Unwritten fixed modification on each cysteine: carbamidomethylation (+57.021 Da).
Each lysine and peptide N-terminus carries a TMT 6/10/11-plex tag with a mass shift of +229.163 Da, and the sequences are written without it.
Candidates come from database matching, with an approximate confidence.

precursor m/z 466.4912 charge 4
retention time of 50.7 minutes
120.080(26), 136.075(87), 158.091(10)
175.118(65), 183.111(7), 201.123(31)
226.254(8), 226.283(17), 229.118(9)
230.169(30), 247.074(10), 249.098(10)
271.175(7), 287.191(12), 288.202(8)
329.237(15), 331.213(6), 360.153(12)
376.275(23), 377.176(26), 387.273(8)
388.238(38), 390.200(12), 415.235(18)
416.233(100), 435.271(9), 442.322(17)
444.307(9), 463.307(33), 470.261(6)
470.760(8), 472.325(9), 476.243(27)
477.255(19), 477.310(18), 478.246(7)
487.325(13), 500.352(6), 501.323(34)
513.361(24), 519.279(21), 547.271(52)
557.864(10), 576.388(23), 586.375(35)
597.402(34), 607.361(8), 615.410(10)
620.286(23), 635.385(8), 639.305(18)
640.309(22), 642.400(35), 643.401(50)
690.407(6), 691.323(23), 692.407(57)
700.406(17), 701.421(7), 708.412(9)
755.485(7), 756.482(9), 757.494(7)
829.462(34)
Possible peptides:
1. GEMMDLQHGSLFLR (confidence 99%)
Chemical formula: C78[13C]4H132N21[15N]O23S2 | Intensity explained: 37% | Cleavages seen: 9 of 13 | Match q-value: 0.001 | Protein: L-lactate dehydrogenase A chain (LDHA, P00338) | Position in protein: 60-73 | Species: Homo sapiens | Residues the ladder does not order: M4-Q7, S10-L11
Peak identities:
120.080(26) imm. F, 136.075(87) ?, 158.091(10) y1-NH3
175.118(65) y1, 183.111(7) ?, 201.123(31) ?
226.254(8) ?, 226.283(17) ?, 229.118(9) ?
230.169(30) cleaved tag, 247.074(10) ?, 249.098(10) ?
271.175(7) y2-NH3, 287.191(12) b1, 288.202(8) y2
329.237(15) ?, 331.213(6) ?, 360.153(12) ?
376.275(23) ?, 377.176(26) ?, 387.273(8) ?
388.238(38) a2, 390.200(12) ?, 415.235(18) y7(2+)
416.233(100) b2, 435.271(9) y3, 442.322(17) ?
444.307(9) ?, 463.307(33) ?, 470.261(6) y8-H2O(2+)
470.760(8) ?, 472.325(9) ?, 476.243(27) ?
477.255(19) ?, 477.310(18) ?, 478.246(7) ?
487.325(13) ?, 500.352(6) ?, 501.323(34) ?
513.361(24) ?, 519.279(21) a3, 547.271(52) b3
557.864(10) ?, 576.388(23) ?, 586.375(35) ?
597.402(34) ?, 607.361(8) ?, 615.410(10) ?
620.286(23) ?, 635.385(8) y5, 639.305(18) ?
640.309(22) ?, 642.400(35) ?, 643.401(50) ?
690.407(6) ?, 691.323(23) ?, 692.407(57) y6
700.406(17) ?, 701.421(7) ?, 708.412(9) ?
755.485(7) ?, 756.482(9) ?, 757.494(7) ?
829.462(34) y7

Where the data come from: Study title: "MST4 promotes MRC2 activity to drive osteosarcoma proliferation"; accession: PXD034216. Taxonomy: Homo sapiens. Experimental condition: strain: SaOS-2; material: osteosarcoma cells; tmt mix: MST4 overexpression and empty vector control, three replicates each. The enzyme used for digestion was trypsin. Mass spectrometer Orbitrap Fusion, fragmentation HCD.